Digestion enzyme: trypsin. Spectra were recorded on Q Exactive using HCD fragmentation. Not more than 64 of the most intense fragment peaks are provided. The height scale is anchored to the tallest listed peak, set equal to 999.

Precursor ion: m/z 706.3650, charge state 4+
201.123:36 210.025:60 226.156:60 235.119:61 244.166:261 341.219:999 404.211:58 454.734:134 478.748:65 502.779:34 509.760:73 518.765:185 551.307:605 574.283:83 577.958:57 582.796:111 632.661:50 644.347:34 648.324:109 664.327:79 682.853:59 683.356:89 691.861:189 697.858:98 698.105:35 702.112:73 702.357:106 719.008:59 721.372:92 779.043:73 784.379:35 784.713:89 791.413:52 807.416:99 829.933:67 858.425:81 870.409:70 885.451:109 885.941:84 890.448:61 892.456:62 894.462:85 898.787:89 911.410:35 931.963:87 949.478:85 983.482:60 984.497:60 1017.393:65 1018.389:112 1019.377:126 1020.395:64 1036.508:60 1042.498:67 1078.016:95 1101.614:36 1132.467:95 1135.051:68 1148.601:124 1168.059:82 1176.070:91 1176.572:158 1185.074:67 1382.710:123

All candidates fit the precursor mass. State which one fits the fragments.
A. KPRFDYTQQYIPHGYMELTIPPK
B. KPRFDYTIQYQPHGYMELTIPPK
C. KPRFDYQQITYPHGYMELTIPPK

A, sequence KPRFDYTQQYIPHGYMELTIPPK. Matched b and y ions per candidate: 20 for A, 15 for B and 14 for C.

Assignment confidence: 99%
Annotation: 244.166 [y2], 341.219 [y3], 1148.601 [y10], 1382.710 [y12], 691.861 [y12(2+)], 829.933 [y14(2+)], 898.787 [y22(3+)], 226.156 [b2], 644.347 [b5], 807.416 [b6], 404.211 [b6(2+)], 454.734 [b7(2+)], 1036.508 [b8], 518.765 [b8(2+)], 582.796 [b9(2+)], 664.327 [b10(2+)], 577.958 [b14(3+)], 1078.016 [b17(2+)], 719.008 [b17(3+)], 1185.074 [b19(2+)], 682.853 [y12-H2O(2+)], 683.356 [y12-NH3(2+)], 885.451 [y15-NH3(2+)], 949.478 [y16-NH3(2+)], 890.448 [b7-H2O], 509.760 [b8-H2O(2+)], 574.283 [b9-NH3(2+)], 1176.070 [b19-H2O(2+)], 1176.572 [b19-NH3(2+)], 702.112 [parent-NH3(4+)], 235.119 [int(PH)], 702.357 [parent-NH3(4+) M+1]